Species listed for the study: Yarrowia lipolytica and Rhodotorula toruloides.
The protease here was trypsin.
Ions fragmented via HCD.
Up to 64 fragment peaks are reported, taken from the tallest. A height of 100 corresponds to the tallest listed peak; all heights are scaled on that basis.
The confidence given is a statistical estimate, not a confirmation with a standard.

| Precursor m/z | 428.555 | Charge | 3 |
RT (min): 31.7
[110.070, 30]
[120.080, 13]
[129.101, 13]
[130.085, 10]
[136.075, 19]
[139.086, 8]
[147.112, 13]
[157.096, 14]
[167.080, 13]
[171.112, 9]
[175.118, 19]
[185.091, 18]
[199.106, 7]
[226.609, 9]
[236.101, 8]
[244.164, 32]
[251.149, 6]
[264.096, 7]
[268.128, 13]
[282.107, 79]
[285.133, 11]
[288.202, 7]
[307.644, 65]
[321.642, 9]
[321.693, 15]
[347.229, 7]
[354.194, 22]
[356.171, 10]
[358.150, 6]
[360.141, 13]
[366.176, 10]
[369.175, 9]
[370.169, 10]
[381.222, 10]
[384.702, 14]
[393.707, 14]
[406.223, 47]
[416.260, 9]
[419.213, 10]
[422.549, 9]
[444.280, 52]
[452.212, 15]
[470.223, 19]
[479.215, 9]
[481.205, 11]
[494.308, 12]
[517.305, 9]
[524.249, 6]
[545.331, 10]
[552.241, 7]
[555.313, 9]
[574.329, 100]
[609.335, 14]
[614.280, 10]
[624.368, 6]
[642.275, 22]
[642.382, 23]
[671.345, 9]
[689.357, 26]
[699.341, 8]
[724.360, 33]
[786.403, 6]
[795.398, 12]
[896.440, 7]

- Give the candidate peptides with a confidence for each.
  1. FHHGYPTPSLK - 99%

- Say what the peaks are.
  444.280 [y4]; 110.070 [immonium H]; 642.382 [y6]; 642.275 [b5]; 136.075 [immonium Y]; 321.693 [y6^2]; 147.112 [y1]; 120.080 [immonium F]; 129.101 [y1-H2O]; 285.133 [b2]; 545.331 [y5]; 370.169 [b6^2]; 130.085 [y1-NH3]; 614.280 [a5]; 422.549 [parent-H2O^3]; 479.215 [b4]; 321.642 [b5^2]; 347.229 [y3]; 624.368 [y6-H2O]; 358.150 [internal HGY]